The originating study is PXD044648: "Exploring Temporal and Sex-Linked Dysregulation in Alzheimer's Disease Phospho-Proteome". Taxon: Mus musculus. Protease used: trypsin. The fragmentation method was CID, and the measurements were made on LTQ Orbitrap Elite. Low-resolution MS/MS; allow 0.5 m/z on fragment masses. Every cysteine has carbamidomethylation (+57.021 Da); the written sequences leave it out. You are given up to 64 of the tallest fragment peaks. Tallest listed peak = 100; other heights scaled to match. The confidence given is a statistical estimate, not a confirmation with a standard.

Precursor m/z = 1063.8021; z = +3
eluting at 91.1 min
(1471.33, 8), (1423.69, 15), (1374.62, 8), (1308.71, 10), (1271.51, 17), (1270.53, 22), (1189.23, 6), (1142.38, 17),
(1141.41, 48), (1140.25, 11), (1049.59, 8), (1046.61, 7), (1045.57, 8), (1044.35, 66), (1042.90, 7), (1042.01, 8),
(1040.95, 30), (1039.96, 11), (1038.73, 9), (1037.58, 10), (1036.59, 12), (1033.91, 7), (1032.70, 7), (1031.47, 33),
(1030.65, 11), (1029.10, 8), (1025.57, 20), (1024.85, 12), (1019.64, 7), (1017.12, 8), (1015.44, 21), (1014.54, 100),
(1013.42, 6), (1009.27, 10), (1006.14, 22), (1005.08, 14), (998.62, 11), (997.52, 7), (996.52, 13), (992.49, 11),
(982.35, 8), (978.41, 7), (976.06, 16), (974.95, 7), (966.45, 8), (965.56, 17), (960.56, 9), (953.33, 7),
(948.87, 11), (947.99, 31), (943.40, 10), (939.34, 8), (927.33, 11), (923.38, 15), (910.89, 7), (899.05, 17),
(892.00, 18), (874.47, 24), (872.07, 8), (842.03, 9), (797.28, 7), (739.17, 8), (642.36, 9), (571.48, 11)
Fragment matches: 943.40 y7, 1044.35 y8, 1141.41 y9, 571.48 y9^2, 1270.53 y10, 892.00 y15^2, 1189.23 y19^2, 992.49 y24^3, 797.28 b14-H3PO4^2, 976.06 b17-H3PO4^2, 960.56 b16^2 or b8, 1024.85 b17^2 or b18-H3PO4^2, 1031.47 parent-H3PO4^3, 1142.38 y9 13C, 1271.51 y10 13C
Candidate peptides:
1. DVLDIEQFS(+79.97)T(+79.97)VKGVDLEPTDQDFYQK - 90%
Molecular formula: C135H207N31O54P2; Precursor error: -1.1 ppm; Share of listed intensity explained: 32%; Bonds covered: 7 of 25; Protein match: G protein-coupled receptor kinase 6 (Grk6, O70293); Residues: 476-501; Protein's organism: Mus musculus; Measured neutral mass: 3188.384 Da; Order not shown by the fragments: D1-V2, L3-Q7, F8-V11, K12-L16, D20-K26